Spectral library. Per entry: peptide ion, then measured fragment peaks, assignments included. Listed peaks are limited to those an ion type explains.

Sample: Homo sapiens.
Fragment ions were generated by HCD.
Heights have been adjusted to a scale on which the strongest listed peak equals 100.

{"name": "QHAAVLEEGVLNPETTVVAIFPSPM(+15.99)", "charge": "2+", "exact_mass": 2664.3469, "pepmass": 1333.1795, "peak_list": {"120.08": [2.6, "imm F"],"166.05": [7.6, "y_1"],"185.09": [3.0, "internal PS"],"185.13": [5.4, "internal AI"],"199.11": [9.1, "y_2-64"],"201.12": [2.4, "internal TV"],"227.10": [3.9, "internal PE"],"263.11": [100.0, "y_2"],"328.15": [2.6, "internal PET"],"350.14": [9.7, "y_3"],"383.19": [2.7, "y_4-64"],"391.17": [4.9, "b_4-17"],"429.18": [5.6, "y_4-18"],"447.19": [34.5, "y_4"],"490.24": [6.3, "b_5-17"],"507.27": [3.9, "b_5"],"530.26": [4.1, "y_5-64"],"594.26": [20.1, "y_5"],"603.33": [3.0, "b_6-17"],"620.36": [2.9, "b_6"],"732.37": [3.9, "b_7-17"],"749.39": [2.9, "b_7"],"836.41": [2.9, "b_16-18(2+)"],"861.42": [4.2, "b_8-17"],"878.43": [3.3, "b_8"],"885.95": [2.6, "b_17-18(2+)"],"918.43": [4.3, "b_9-17"],"935.46": [3.2, "b_9"],"1017.50": [5.6, "b_10-17"],"1034.53": [5.9, "b_10"],"1129.60": [2.6, "b_11-18"],"1130.57": [4.8, "b_11-17"],"1147.61": [6.7, "b_11"],"1243.63": [4.8, "b_12-18"],"1244.63": [8.5, "b_12-17"],"1261.67": [11.0, "b_12"]}}
Confidence in the match: 99%